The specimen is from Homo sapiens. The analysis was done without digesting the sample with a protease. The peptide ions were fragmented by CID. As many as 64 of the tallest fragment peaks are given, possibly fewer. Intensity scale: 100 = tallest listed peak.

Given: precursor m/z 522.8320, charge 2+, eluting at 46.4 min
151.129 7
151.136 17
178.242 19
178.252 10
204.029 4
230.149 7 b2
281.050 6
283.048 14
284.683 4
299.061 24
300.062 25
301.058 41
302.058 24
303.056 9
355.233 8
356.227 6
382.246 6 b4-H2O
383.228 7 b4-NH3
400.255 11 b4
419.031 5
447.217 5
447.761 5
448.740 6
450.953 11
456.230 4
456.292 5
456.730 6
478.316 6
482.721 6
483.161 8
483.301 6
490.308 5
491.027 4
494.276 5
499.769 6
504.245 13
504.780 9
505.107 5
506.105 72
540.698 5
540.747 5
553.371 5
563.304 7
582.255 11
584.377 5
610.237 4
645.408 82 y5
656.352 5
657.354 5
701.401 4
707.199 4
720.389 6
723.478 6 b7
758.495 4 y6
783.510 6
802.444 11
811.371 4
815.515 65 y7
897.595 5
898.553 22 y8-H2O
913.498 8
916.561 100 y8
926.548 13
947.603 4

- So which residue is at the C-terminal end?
  Arginine, symbol R.

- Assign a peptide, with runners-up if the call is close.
  KTGLPLIFR - 99%

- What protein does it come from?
  Intermembrane lipid transfer protein VPS13D (VPS13D, Q5THJ4), residues 3289 to 3297.

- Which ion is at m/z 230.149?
  You are looking at b2 at m/z 230.149, which corresponds to the first 2 residues (KT), charge 1+.

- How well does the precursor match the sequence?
  We calculate m/z 522.8319, so the error is +0.3 ppm.

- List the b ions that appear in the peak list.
  b2, b4 and b7.